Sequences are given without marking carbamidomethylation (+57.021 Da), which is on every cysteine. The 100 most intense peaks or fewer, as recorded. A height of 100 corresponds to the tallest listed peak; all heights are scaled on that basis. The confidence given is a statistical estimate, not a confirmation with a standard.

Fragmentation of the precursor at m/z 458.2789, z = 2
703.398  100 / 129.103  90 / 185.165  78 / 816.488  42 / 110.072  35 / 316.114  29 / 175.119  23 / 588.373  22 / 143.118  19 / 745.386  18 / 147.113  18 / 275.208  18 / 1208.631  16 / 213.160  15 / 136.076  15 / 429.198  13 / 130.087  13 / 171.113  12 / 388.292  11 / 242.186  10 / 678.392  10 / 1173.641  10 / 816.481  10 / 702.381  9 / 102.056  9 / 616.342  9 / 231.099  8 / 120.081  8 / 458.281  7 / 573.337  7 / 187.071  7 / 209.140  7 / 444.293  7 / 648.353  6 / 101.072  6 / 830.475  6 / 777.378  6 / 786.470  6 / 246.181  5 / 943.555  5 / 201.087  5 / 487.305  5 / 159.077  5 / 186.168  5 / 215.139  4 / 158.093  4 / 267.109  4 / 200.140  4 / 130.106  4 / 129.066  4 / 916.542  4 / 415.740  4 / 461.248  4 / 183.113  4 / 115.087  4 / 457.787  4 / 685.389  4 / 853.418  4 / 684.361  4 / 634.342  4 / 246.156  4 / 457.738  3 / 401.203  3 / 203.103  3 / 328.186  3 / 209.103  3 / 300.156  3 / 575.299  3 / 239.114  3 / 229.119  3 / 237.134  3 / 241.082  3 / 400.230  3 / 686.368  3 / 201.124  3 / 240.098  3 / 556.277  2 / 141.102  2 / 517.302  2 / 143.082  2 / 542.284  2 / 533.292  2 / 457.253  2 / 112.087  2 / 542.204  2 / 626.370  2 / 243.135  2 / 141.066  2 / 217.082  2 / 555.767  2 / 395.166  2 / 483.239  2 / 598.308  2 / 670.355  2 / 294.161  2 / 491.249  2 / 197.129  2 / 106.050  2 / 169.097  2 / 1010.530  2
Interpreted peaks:
ion	m/z
y1 +K	147.11
y2 +K	275.21
y3 +I	388.29
y5 +AE	588.37
y6 +D	703.40
y7 +L	816.48
b2 +VL	213.16
b3 +D	328.19
y1-18	129.10
y1-17	130.09
y6-18	685.39
y6-17	686.37
y7-17^2+	400.23
a2	185.17
prec^2+	458.28
int(LDA)	300.16
int(DAE)	316.11
int(LDAE)	429.20
imm E	102.06
y1-18 isotope	130.11
a2 isotope	186.17
Suggested sequence: VLDAEIKK
Posterior probability: 98%
Close rivals: none close
Modifications: none | Formula: C41H74N10O13 | Calculated monoisotopic mass: 914.5437 Da | Precursor error: -0.5 ppm | Intensity explained: 49% | Bond coverage: 6 of 7 | Protein: t-SNARE coiled-coil homology domain-containing protein (Tb08.29O4.570, Q57VM3) | Taxon: Trypanosoma brucei | Neutral mass: 914.543 Da

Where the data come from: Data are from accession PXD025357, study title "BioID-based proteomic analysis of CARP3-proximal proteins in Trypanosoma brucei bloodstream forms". Taxonomy: Trypanosoma brucei. BioID streptavidin enrichment; short SDS-PAGE single band, reduction, alkylation, in-gel trypsin digest; nanoLC C18 108 min gradient on Q Exactive, positive mode, top-12 data-dependent HCD. Conditions of this sample: material: cells; time: bloodstream form. The peptides come from proteins digested with trypsin. Which instrument? Q Exactive. Multiply charged fragments may be listed at their singly charged m/z, since the data were charge-deconvoluted.